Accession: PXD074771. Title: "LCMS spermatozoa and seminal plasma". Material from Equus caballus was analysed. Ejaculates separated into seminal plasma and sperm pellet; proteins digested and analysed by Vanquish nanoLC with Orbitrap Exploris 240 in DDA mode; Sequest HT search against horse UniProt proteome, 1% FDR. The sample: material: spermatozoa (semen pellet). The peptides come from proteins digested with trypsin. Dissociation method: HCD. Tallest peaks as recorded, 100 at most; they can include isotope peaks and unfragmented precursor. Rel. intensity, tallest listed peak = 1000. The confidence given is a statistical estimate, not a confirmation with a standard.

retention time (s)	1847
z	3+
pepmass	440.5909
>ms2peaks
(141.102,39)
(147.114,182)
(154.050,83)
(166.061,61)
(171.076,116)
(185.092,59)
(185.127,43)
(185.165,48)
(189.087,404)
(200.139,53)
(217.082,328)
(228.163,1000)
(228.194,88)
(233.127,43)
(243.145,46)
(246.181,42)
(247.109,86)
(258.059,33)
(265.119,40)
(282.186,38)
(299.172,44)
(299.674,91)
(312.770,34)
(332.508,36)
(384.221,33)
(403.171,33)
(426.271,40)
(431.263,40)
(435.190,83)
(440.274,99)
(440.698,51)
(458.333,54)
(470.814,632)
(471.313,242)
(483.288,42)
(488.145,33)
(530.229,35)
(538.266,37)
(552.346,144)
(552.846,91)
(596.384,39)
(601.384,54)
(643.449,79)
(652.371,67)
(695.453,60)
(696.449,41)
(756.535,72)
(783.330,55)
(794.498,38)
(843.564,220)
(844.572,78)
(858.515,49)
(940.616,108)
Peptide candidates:
* SEYPSIK[Carbamidomethyl]LVVK (very likely)
Mods: carbamidomethylation on K7; Theoretical neutral mass: 1318.7497 Da; Matched intensity: 48%; Bond coverage: 8 of 10; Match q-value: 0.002; Species: Equus caballus; Observed mass: 1318.751 Da; Order taken from the database: S1-E2, L8-V9
Labelled peaks:
147.114: y1
185.092: int. PS
189.087: a2
217.082: b2
246.181: y2
458.333: y4
470.814: y8++
471.313: y8++ iso1
552.346: y9++
552.846: y9++ iso1
643.449: y5
756.535: y6
843.564: y7
844.572: y7 iso1
940.616: y8